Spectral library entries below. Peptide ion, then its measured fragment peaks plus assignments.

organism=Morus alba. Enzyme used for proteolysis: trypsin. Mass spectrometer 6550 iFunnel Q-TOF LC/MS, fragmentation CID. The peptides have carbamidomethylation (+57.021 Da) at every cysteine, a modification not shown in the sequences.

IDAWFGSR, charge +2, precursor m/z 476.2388
[
'86.096','100.0' (immonium L/I)
'466.239','42.4' (y4)
'229.116','30.8' (b2)
'723.356','30.4' (y6)
'319.174','29.4' (y3)
'652.323','26.3' (y5)
'300.157','22.9' (b3)
'838.383','20.3' (y7)
'201.121','13.6' (a2)
'440.228','13.4'
'468.222','13.3' (b4-H2O)
'337.625','9.5'
'417.252','8.7'
'183.112','8.6'
'70.065','8.2'
'72.079','8.1'
'334.159','7.9'
'462.179','7.3'
'175.118','7.3' (y1)
'400.524','7.0'
'258.124','7.0' (AW internal)
'120.079','6.7' (immonium F)
'115.085','6.4'
'141.103','6.4'
'450.222','6.3'
'237.131','6.3'
'140.067','6.2'
'420.242','5.8'
'143.120','5.8'
'159.082','5.7'
'265.140','5.5'
'455.145','5.5'
'229.615','5.3'
'202.081','5.1'
'460.776','5.1'
'766.246','5.0'
'376.182','5.0'
'405.199','4.8'
'700.871','4.7'
'542.270','4.7'
]
Conf.: very strong

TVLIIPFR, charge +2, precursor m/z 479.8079
[
'173.128','100.0' (a2)
'201.123','77.3' (b2)
'758.489','52.3' (y6)
'532.321','33.0' (y4)
'419.239','32.1' (y3)
'645.405','31.8' (y5)
'175.118','22.1' (y1)
'120.080','19.6' (immonium F)
'128.109','19.6'
'86.096','18.7' (immonium L/I)
'314.209','16.0' (b3)
'227.173','14.4' (LI internal)
'465.238','14.3'
'457.575','14.1'
'136.073','13.7'
'70.066','13.5' (immonium P)
'427.290','13.4' (b4)
'625.700','12.8'
'359.110','12.0'
'380.245','11.7'
'367.688','11.6'
'157.092','11.4'
'101.069','10.7'
'443.814','9.8'
'529.267','9.5'
'546.735','9.1'
'716.464','9.0'
'463.400','8.8'
'610.787','8.6'
'627.768','8.5'
'429.166','8.4'
'545.309','8.4'
'616.133','8.4'
'511.266','8.3'
'506.255','8.0'
'129.101','7.6'
'317.191','7.6'
'554.932','7.3'
'548.832','7.2'
'239.624','7.0'
]
Conf.: very strong

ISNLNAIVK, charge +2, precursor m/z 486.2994
[
'86.096','100.0' (immonium L/I)
'72.079','30.9' (immonium V)
'858.502','24.1' (y8)
'771.476','22.2' (y7)
'173.131','19.9' (a2)
'147.112','19.2' (y1)
'201.121','19.1' (b2)
'478.289','19.1'
'453.791','18.7'
'580.250','18.4'
'657.427','17.8' (y6)
'270.161','16.2'
'84.079','15.9'
'129.103','15.8' (y1-H2O)
'445.225','14.7'
'444.829','14.3'
'400.252','14.0'
'380.565','12.9'
'453.160','12.0'
'132.099','11.7'
'610.336','11.5'
'609.928','11.5'
'547.766','11.4'
'757.394','10.9'
'495.230','10.8'
'130.083','10.2'
'477.294','9.8' (precursor-H2O 2+)
'498.185','9.8'
'387.154','9.7'
'140.067','9.6'
'554.787','9.5'
'360.267','9.5'
'823.448','9.4'
'465.587','9.2'
'453.898','8.8'
'87.096','8.6'
'526.291','8.6'
'772.466','8.6'
'425.137','8.6'
'709.371','8.6'
]
Conf.: very strong